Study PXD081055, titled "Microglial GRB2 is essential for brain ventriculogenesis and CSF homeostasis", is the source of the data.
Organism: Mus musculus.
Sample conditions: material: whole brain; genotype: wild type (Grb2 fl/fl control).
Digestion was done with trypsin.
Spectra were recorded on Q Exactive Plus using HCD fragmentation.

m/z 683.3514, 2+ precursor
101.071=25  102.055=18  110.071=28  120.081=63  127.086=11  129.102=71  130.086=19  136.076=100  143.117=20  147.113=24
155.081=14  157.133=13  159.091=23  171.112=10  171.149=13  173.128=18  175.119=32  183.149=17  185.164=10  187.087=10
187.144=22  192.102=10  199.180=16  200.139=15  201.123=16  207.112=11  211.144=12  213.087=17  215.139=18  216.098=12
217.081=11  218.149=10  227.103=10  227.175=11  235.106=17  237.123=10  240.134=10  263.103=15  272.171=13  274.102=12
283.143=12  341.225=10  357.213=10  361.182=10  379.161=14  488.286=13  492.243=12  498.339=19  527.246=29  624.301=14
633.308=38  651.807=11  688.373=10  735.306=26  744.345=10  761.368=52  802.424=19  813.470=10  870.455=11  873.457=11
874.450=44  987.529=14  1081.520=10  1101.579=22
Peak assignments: {"y1": 175.119, "y5": 633.308, "y6": 761.368, "y7": 874.450, "y8": 987.529, "y9": 1101.579, "b3": 379.161, "b4": 492.243, "y6-NH3": 744.345, "a2": 237.123, "Imm-Q": 101.071, "Imm-Y": 136.076, "Imm-W": 159.091}
Likeliest peptide: YTNLLQGWQSR
Posterior probability: 0.99
Elemental formula: C61H92N18O18
Precursor mass error: +3.3 ppm
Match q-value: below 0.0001
Taxon: Mus musculus
Precursor neutral mass: 1364.688 Da
Residues the ladder does not order: Y1-T2, G7-S10